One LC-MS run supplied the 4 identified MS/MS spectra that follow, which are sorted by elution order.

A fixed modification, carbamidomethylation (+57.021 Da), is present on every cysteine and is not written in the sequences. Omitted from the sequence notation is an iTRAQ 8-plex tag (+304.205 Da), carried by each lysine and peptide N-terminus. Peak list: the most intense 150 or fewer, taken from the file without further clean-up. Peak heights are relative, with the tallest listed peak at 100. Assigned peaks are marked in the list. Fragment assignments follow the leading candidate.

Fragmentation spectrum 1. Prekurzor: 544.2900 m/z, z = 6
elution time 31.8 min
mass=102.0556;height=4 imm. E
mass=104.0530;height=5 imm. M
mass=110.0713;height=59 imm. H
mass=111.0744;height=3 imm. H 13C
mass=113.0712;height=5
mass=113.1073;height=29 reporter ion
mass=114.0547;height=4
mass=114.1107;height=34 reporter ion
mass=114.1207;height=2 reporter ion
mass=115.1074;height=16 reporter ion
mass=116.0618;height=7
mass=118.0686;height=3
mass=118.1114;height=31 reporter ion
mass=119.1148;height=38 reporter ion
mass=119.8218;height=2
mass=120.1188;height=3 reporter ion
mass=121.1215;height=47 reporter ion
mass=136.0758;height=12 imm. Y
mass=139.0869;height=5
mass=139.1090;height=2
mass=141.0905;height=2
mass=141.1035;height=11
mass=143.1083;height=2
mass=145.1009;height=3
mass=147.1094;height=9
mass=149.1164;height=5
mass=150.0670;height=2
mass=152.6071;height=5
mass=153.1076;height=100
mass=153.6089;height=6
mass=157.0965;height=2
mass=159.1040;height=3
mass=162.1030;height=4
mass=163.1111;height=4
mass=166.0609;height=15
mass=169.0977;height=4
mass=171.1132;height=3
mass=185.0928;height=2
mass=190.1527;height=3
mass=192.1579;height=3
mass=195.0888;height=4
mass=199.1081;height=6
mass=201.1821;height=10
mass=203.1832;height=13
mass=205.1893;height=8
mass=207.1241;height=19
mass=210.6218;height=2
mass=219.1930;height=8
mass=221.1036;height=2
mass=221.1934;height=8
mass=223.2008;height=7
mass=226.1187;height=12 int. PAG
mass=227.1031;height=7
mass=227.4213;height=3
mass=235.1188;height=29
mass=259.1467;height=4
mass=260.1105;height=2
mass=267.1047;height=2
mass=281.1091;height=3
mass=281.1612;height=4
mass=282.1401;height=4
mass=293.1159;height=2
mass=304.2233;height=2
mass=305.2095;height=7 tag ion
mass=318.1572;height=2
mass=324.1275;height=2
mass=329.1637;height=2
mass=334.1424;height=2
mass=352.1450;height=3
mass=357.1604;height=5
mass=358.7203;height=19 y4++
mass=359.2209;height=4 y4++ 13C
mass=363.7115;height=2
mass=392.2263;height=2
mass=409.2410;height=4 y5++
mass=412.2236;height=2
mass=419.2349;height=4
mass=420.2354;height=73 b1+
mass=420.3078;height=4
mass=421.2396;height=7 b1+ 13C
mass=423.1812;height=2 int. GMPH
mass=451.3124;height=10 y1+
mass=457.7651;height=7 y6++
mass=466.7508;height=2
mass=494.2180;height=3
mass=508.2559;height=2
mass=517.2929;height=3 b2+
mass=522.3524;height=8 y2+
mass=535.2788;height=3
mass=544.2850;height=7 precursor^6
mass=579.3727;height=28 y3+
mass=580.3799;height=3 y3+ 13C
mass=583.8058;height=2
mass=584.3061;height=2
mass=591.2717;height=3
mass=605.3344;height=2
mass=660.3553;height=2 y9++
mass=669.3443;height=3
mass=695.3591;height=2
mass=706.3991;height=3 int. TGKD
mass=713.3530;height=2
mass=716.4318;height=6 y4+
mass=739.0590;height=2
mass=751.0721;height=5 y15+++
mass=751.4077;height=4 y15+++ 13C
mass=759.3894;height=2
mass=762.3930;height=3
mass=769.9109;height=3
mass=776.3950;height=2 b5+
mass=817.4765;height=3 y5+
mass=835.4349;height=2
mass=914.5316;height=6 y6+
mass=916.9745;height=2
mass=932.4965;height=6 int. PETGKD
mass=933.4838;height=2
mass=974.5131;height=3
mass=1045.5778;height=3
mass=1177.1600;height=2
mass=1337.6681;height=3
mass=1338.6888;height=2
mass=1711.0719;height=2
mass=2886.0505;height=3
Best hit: DPAGMPHPETGKDLYEPTHGAK - 99%
Elemental formula: C123[13C]21H226N37[15N]3O43S

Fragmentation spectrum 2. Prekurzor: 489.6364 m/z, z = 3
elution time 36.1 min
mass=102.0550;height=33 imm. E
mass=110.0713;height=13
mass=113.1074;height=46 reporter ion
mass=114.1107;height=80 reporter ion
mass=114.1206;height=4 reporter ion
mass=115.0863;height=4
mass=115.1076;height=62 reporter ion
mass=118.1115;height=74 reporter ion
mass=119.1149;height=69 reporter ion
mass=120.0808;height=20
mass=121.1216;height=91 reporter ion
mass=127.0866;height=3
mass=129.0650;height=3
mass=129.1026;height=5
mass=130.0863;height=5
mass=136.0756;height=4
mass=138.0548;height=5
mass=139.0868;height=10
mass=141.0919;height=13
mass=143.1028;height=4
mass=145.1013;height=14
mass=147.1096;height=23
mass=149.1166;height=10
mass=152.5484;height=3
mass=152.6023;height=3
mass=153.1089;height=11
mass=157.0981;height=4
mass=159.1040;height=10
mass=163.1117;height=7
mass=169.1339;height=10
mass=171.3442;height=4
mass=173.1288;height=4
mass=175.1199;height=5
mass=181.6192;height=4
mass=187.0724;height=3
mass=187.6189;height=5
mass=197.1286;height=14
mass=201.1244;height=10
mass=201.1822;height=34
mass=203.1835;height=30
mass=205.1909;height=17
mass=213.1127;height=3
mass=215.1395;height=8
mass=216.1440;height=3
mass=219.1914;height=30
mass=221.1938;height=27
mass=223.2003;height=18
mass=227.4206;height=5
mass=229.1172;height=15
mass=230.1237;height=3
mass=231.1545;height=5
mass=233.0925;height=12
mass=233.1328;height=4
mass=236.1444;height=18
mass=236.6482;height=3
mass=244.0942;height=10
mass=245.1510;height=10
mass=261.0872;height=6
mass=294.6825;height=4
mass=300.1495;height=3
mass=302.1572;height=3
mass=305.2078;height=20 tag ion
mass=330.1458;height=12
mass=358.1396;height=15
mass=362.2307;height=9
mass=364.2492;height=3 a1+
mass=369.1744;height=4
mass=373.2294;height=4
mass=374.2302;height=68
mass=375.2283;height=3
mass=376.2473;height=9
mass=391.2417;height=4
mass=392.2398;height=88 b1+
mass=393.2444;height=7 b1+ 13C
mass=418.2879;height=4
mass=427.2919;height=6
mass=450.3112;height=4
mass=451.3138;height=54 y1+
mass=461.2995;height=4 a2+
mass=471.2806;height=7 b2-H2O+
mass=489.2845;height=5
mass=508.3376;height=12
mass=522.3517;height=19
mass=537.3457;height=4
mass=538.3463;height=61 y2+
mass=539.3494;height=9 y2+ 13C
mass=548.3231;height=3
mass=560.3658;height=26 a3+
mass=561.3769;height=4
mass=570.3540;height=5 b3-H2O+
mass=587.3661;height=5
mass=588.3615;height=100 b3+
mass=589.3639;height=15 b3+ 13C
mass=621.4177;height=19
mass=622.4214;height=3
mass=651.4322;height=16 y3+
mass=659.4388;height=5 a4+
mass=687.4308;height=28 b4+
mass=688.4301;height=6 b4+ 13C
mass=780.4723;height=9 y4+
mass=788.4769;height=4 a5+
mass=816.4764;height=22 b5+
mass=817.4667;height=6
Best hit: SPVVELSK - 99%
Elemental formula: C52[13C]14H115N15[15N]2O19

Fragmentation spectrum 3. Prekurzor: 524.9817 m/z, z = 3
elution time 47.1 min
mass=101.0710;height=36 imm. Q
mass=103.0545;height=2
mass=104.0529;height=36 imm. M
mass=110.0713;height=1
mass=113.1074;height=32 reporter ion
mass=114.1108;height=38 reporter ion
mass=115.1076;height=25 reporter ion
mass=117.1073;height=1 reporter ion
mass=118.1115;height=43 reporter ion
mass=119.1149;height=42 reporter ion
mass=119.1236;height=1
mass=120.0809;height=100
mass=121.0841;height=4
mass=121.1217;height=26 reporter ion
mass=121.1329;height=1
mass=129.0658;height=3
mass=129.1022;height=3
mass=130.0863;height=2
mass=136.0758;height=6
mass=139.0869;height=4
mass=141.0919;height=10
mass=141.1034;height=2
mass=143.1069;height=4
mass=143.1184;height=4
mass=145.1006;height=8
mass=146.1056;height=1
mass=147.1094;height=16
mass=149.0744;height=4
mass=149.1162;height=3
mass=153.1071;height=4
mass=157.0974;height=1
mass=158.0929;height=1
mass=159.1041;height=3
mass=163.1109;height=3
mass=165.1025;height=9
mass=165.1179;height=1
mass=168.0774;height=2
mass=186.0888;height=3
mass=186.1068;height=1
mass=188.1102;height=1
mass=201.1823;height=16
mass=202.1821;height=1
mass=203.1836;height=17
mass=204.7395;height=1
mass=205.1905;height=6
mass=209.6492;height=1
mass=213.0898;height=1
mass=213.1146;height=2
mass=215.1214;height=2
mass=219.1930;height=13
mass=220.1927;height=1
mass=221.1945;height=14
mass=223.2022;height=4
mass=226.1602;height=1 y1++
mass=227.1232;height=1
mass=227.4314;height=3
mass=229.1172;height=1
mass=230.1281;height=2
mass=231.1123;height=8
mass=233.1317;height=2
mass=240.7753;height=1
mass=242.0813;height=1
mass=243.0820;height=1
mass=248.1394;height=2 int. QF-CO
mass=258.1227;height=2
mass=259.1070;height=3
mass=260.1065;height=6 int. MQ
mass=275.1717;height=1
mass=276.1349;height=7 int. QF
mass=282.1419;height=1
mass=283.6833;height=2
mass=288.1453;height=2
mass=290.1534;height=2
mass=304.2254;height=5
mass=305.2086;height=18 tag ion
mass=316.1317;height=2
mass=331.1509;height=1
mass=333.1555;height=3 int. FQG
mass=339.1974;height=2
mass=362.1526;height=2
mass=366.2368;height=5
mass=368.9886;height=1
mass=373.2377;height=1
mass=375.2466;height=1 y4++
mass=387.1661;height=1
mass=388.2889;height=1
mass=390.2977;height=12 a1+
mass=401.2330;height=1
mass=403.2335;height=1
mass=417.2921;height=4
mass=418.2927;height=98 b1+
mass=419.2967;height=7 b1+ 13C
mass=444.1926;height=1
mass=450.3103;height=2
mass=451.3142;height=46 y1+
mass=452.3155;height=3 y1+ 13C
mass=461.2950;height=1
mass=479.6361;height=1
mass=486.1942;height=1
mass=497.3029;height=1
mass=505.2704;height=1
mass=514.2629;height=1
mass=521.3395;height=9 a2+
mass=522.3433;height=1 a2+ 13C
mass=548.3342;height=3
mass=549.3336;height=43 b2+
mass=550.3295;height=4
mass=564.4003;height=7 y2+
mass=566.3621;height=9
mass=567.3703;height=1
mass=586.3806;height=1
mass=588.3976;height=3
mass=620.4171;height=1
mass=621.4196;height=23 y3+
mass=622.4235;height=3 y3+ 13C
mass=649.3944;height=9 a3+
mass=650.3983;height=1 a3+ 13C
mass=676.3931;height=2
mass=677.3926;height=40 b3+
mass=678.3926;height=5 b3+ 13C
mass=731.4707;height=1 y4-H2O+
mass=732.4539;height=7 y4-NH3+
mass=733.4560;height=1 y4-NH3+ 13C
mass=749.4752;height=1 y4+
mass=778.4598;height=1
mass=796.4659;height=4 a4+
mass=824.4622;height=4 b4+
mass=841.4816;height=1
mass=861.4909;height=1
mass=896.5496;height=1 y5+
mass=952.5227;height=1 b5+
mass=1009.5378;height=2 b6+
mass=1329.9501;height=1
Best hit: LMQFQGLK - 99%
Elemental formula: C58[13C]14H121N17[15N]2O17S

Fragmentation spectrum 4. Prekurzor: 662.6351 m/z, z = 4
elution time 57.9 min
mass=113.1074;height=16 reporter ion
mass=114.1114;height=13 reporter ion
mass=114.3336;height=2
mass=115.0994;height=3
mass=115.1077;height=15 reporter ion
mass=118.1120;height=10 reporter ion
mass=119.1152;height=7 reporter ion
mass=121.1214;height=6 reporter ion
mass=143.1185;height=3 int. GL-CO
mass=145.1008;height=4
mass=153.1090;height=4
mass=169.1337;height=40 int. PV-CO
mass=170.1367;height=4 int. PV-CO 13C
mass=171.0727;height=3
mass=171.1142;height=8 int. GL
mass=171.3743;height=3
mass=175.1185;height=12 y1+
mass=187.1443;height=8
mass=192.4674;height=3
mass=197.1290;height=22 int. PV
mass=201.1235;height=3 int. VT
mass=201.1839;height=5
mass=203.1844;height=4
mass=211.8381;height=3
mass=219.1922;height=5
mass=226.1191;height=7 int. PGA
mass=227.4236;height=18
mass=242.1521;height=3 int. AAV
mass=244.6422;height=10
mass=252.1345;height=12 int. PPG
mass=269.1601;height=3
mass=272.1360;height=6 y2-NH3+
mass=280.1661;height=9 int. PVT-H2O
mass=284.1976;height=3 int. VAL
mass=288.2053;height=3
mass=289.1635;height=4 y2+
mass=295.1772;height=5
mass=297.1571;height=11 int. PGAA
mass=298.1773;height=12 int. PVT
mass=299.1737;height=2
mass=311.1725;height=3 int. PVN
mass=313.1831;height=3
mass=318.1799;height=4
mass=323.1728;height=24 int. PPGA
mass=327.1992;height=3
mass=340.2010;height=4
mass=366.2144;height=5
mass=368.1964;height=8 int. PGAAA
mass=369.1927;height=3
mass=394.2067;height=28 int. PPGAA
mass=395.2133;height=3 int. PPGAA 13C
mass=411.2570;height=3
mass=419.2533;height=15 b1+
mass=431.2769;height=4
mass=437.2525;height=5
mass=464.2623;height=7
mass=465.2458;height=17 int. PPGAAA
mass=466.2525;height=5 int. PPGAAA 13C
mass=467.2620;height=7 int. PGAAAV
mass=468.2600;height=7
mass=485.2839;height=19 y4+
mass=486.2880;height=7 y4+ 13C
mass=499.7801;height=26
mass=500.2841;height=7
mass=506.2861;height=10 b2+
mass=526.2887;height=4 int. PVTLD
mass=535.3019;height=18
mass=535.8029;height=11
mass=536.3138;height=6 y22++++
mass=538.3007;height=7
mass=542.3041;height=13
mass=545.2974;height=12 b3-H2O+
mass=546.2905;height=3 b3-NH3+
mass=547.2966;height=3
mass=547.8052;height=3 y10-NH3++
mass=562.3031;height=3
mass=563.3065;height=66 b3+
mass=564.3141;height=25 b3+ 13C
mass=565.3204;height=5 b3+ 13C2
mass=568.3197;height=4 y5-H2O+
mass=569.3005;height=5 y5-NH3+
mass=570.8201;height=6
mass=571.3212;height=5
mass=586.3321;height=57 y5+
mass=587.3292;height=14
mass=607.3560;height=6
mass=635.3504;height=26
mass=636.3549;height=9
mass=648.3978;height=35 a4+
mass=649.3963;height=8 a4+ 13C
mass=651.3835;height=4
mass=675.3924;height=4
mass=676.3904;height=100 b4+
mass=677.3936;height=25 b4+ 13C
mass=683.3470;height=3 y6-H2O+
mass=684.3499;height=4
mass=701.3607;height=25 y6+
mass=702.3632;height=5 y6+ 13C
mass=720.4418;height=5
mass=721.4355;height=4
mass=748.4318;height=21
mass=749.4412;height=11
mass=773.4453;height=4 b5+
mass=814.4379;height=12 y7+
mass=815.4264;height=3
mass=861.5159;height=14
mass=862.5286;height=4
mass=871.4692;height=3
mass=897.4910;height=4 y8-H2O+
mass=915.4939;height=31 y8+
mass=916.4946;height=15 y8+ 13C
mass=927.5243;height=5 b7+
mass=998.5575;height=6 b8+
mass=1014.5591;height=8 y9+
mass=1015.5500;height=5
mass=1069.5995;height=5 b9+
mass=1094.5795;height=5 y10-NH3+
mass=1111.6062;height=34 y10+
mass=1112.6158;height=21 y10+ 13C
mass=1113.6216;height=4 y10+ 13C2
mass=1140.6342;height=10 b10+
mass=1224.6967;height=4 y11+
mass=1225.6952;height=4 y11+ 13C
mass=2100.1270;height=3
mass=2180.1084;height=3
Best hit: NSGLPPGAAAVALLPVTLDTPVNR - 90%
Elemental formula: C111[13C]7H199N32[15N]O35
Species: Capra hircus

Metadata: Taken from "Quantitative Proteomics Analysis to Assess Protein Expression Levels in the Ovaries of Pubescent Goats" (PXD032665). This sample is of Capra hircus origin. Sample details: strain: Anhui white goat; material: ovary; itraq mix: prepubertal and pubertal ovaries. Proteins were digested with trypsin. Spectra were acquired on Q Exactive HF.